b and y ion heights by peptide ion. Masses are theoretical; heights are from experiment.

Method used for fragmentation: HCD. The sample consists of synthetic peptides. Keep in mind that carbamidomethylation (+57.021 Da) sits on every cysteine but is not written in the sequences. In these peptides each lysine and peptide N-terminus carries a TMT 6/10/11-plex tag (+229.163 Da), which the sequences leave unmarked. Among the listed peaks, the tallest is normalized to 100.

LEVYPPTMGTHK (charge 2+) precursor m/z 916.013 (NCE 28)
> 343.254 = 19% [b1]
> 376.276 = 30% [y1]
> 472.297 = 34% [b2]
> 513.335 = 15% [y2]
> 549.302 = 15% [y8(2+)]
> 571.365 = 55% [b3]
> 671.404 = 10% [y4]
> 734.429 = 92% [b4]
> 802.444 = 9% [y5]
> 831.481 = 9% [b5]
> 1000.545 = 13% [y7]
> 1097.598 = 100% [y8]
> 1260.661 = 24% [y9]
> 1359.729 = 10% [y10]
> 1488.772 = 13% [y11]

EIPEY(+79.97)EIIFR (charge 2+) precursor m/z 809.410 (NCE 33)
> 175.119 = 32% [y1]
> 322.187 = 24% [y2]
> 359.213 = 78% [b1]
> 435.271 = 10% [y3]
> 472.297 = 100% [b2]
> 548.355 = 14% [y4]
> 569.350 = 2% [b3]
> 573.765 = 8% [y8(2+)]
> 630.307 = 2% [y9(2+)]
> 677.398 = 2% [y5]
> 698.392 = 11% [b4]
> 920.428 = 8% [y6]
> 941.422 = 4% [b5]
> 1049.470 = 2% [y7]
> 1070.464 = 20% [b6]
> 1146.523 = 80% [y8]
> 1183.549 = 15% [b7]
> 1259.607 = 18% [y9]
> 1296.633 = 10% [b8]
> 1443.701 = 7% [b9]

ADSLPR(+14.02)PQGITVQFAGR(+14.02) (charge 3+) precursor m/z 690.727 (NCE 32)
> 189.135 = 1% [y1]
> 416.234 = 2% [b2]
> 594.330 = 1% [y11(2+)]
> 616.350 = 1% [b4]
> 691.389 = 100% [y6]
> 803.959 = 2% [b13(2+)]
> 827.973 = 4% [y15(2+)]
> 941.523 = 1% [b16(2+)]
> 1187.653 = 1% [y11]

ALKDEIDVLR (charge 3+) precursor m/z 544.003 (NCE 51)
> 175.119 = 100% [y1]
> 288.203 = 11% [y2]
> 301.207 = 37% [b1]
> 387.271 = 52% [y3]
> 414.291 = 17% [b2]
> 443.792 = 38% [b4(2+)]
> 502.298 = 7% [y4]
> 508.313 = 24% [b5(2+)]
> 564.855 = 2% [b6(2+)]
> 615.382 = 7% [y5]
> 622.369 = 12% [b7(2+)]
> 728.445 = 4% [b9(2+)]
> 744.425 = 13% [y6]
> 859.452 = 7% [y7]

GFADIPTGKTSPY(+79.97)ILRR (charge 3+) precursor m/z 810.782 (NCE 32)
> 175.119 = 57% [y1]
> 287.192 = 8% [b1]
> 331.220 = 2% [y2]
> 434.260 = 8% [b2]
> 492.755 = 2% [y7(2+)]
> 505.297 = 6% [b3]
> 620.324 = 100% [b4]
> 673.398 = 13% [b9(2+)]
> 723.922 = 11% [b10(2+)]
> 733.408 = 24% [b5]
> 750.418 = 8% [y10(2+)]
> 767.438 = 20% [b11(2+)]
> 849.469 = 28% [y12(2+)]
> 906.011 = 59% [y13(2+)]
> 937.479 = 3% [b13(2+)]
> 963.524 = 4% [y14(2+)]
> 984.503 = 6% [y7]
> 1050.563 = 3% [b15(2+)]
> 1072.577 = 4% [y16(2+)]
> 1085.550 = 8% [y8]
> 1128.613 = 23% [b16(2+)]

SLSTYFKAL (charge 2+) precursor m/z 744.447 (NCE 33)
> 317.202 = 54% [b1]
> 430.286 = 42% [b2]
> 517.318 = 26% [b3]
> 560.397 = 27% [y3]
> 618.366 = 26% [b4]
> 643.381 = 100% [b7(2+)]
> 678.900 = 88% [b8(2+)]
> 707.465 = 35% [y4]
> 781.429 = 26% [b5]
> 870.529 = 19% [y5]
> 928.498 = 18% [b6]
> 971.576 = 15% [y6]
> 1058.608 = 32% [y7]
> 1171.692 = 19% [y8]

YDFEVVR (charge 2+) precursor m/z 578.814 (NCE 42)
> 175.119 = 98% [y1]
> 274.187 = 11% [y2]
> 373.256 = 26% [y3]
> 393.234 = 15% [b1]
> 502.298 = 6% [y4]
> 508.260 = 69% [b2]
> 649.367 = 59% [y5]
> 655.329 = 38% [b3]
> 764.394 = 11% [y6]
> 784.371 = 100% [b4]
> 883.440 = 18% [b5]

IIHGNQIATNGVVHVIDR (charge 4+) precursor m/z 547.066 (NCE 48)
> 175.119 = 59% [y1]
> 290.146 = 10% [y2]
> 297.202 = 38% [b3(2+)]
> 320.182 = 17% [y5(2+)]
> 325.713 = 22% [b4(2+)]
> 343.254 = 70% [b1]
> 369.716 = 3% [y6(2+)]
> 382.734 = 58% [b5(2+)]
> 403.230 = 30% [y3]
> 446.764 = 78% [b6(2+)]
> 447.761 = 6% [y8(2+)]
> 456.338 = 100% [b2]
> 502.298 = 49% [y4]
> 503.306 = 19% [b7(2+)]
> 538.824 = 6% [b8(2+)]
> 593.397 = 17% [b3]
> 639.357 = 40% [y5]
> 650.419 = 7% [b4]
> 738.426 = 23% [y6]
> 764.462 = 11% [b5]
> 837.494 = 2% [y7]
> 892.520 = 7% [b6]
> 894.516 = 6% [y8]
> 1005.604 = 2% [b7]
> 1008.559 = 4% [y9]
> 1109.606 = 3% [y10]
> 1180.643 = 3% [y11]

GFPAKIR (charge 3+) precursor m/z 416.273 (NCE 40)
> 175.119 = 100% [y1]
> 287.192 = 30% [b1]
> 288.203 = 10% [y2]
> 358.753 = 1% [y4(2+)]
> 407.279 = 22% [y5(2+)]
> 434.260 = 69% [b2]
> 480.308 = 33% [b5(2+)]
> 480.813 = 17% [y6(2+)]
> 531.313 = 3% [b3]
> 602.350 = 13% [b4]
> 716.498 = 2% [y4]
> 813.551 = 14% [y5]

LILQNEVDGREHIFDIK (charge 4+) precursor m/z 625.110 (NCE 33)
> 245.184 = 2% [y2(2+)]
> 343.254 = 13% [b1]
> 376.231 = 4% [y4(2+)]
> 376.276 = 62% [y1]
> 432.773 = 4% [y5(2+)]
> 448.593 = 9% [y9(3+)]
> 456.338 = 66% [b2]
> 489.360 = 72% [y2]
> 501.303 = 1% [y6(2+)]
> 519.958 = 7% [y11(3+)]
> 545.300 = 56% [b12(3+)]
> 562.972 = 5% [y12(3+)]
> 569.422 = 69% [b3]
> 582.995 = 18% [b13(3+)]
> 600.986 = 7% [y13(3+)]
> 604.387 = 81% [y3]
> 632.018 = 9% [b14(3+)]
> 643.672 = 2% [y14(3+)]
> 670.360 = 32% [b15(3+)]
> 672.385 = 33% [y9(2+)]
> 681.367 = 1% [y15(3+)]
> 684.396 = 4% [b10(2+)]
> 697.481 = 39% [b4]
> 729.899 = 66% [y10(2+)]
> 748.917 = 27% [b11(2+)]
> 751.455 = 76% [y4]
> 779.433 = 52% [y11(2+)]
> 811.524 = 13% [b5]
> 817.447 = 100% [b12(2+)]
> 843.954 = 15% [y12(2+)]
> 864.539 = 4% [y5]
> 873.989 = 7% [b13(2+)]
> 900.976 = 25% [y13(2+)]
> 940.567 = 11% [b6]
> 965.005 = 2% [y14(2+)]
> 1005.036 = 4% [b15(2+)]
> 1154.662 = 4% [b8]